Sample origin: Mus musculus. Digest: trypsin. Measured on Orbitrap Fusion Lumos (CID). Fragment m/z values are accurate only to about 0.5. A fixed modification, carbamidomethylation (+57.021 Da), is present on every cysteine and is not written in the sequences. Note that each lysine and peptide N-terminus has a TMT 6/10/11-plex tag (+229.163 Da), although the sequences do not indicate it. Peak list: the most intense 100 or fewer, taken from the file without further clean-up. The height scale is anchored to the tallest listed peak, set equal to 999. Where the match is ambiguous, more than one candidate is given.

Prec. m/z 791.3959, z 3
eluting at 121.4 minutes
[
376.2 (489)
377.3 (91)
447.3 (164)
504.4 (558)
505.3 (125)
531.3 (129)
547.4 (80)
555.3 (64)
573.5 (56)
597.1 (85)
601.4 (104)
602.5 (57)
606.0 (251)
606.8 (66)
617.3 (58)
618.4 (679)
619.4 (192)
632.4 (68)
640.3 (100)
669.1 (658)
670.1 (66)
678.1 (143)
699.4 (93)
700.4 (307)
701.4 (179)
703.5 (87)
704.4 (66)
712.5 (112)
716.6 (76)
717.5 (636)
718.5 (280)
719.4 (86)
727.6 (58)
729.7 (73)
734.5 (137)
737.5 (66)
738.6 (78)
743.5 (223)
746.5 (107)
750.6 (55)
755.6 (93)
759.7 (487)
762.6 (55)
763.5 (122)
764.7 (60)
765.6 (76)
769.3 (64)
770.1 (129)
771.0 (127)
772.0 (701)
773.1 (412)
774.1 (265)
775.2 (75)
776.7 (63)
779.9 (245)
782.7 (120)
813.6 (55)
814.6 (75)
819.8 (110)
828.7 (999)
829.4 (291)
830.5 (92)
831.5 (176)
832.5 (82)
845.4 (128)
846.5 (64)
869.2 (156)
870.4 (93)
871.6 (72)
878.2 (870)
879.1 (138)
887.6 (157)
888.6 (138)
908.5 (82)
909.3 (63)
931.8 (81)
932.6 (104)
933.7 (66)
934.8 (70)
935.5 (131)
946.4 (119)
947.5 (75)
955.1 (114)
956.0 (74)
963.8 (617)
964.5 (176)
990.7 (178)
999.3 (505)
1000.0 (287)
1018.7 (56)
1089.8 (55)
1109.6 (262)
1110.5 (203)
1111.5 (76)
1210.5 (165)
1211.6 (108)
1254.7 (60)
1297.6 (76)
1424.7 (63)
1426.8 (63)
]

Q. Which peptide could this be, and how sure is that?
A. GGCQAQDYTSGMGIVNGAK
Match probability: 99%

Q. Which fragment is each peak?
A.
828.7  b14^2+
878.2  b15^2+
618.4  y4
669.1  b11-H2O^2+
717.5  y5
963.8  b17^2+
504.4  y3
999.3  b18^2+
376.2  y1
700.4  y5-NH3
718.5  y5 iso1
1109.6  b8
606.0  b9^2+
743.5  b12^2+
1110.5  b8 iso1
619.4  y4 iso1
701.4  y5-NH3 iso1
831.5  b6
1210.5  b9
447.3  y2
887.6  y7
869.2  b15-H2O^2+
678.1  b11^2+
734.5  b12-H2O^2+
505.3  y3 iso1
946.4  b7
1211.6  b9 iso1
640.3  b10-H2O^2+
830.5  y6
377.3  y1 iso1
703.5  b5
832.5  b6 iso1
1297.6  b10
947.5  b7 iso1
1426.8  y12
1018.7  y8

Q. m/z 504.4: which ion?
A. Assignment for m/z 504.4: y3, i.e. the last 3 residues (GAK), charge 1+.